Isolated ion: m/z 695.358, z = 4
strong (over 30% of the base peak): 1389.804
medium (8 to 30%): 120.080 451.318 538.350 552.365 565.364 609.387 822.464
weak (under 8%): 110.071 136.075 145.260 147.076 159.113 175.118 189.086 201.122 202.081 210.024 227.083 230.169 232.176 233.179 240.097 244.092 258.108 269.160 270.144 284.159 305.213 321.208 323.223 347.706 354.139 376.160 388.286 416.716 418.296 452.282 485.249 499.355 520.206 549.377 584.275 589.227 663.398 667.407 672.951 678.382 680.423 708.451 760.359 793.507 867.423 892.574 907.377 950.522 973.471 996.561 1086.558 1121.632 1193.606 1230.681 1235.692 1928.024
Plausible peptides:
* M[Oxidation]SGDLSSNVTVSVTSSTISSNVASK[TMTpro] (confidence 90%)
PTMs: oxidation on M1 and a TMTpro tag on K25
Monoisotopic mass: 2777.3925 Da
Bonds covered: 7 of 24
Protein match: Keratin, type II cytoskeletal 2 epidermal (KRT2, P35908)
Position in protein: 491-515
Residues whose order the peaks leave open: M1-L5, S6-V9, T10-I18, S19-N21
Fragment ions: y1 (451.318), y3 (609.387), y2 (538.350), intact tag (305.213), y7 (996.561), b9 (907.377), b5 (520.206), y4 (708.451), b6-H2O (589.227)

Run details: Organism(s): Rattus norvegicus. Experimental condition: material: primary neurons. Protein digestion was performed with trypsin. Spectra from Orbitrap Exploris 480. The software merged each recognised isotope cluster into one peak at charge 1.